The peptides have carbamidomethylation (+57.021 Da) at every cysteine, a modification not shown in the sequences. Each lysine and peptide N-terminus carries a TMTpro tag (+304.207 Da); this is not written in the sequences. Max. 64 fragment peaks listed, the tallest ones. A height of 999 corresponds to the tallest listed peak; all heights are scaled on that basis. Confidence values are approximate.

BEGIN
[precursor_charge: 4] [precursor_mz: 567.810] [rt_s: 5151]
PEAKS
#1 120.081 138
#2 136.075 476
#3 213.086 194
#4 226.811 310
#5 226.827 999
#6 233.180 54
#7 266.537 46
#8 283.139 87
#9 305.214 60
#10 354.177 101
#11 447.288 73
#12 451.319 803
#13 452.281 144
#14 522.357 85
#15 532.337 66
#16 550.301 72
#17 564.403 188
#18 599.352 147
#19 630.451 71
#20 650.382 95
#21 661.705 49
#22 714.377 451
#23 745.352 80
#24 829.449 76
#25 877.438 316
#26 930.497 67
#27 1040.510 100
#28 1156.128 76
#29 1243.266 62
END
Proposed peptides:
* FFDYYPDVPANAIK [99%]
Modified residues: only the fixed ones
Calculated monoisotopic mass: 2267.2124 Da
From protein: Prepilin-type N-terminal cleavage/methylation domain-containing protein (Bd2210, Q6ML13)
Measured neutral mass: 2267.211 Da
Annotated peaks:
451.319,y1
564.403,y2
452.281,b1
599.352,b2
714.377,b3
877.438,b4
1040.510,b5
213.086,int PD
283.139,int PAN
354.177,int PANA
120.081,immonium F
136.075,immonium Y
305.214,cleaved tag

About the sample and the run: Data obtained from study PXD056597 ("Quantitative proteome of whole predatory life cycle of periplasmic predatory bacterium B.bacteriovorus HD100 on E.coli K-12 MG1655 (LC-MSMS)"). The sample originates from Bdellovibrio bacteriovorus HD100. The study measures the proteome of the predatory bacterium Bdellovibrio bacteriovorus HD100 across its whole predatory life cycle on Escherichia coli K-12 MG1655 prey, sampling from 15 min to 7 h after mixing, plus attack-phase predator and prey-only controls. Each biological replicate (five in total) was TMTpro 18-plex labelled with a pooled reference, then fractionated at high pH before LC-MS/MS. Experimental condition: strain: HD100 and K-12 MG1655; material: cell pellet; genotype: wild type; medium: Ca/HEPES buffer. Digest: trypsin. Data were collected on Orbitrap Fusion Lumos.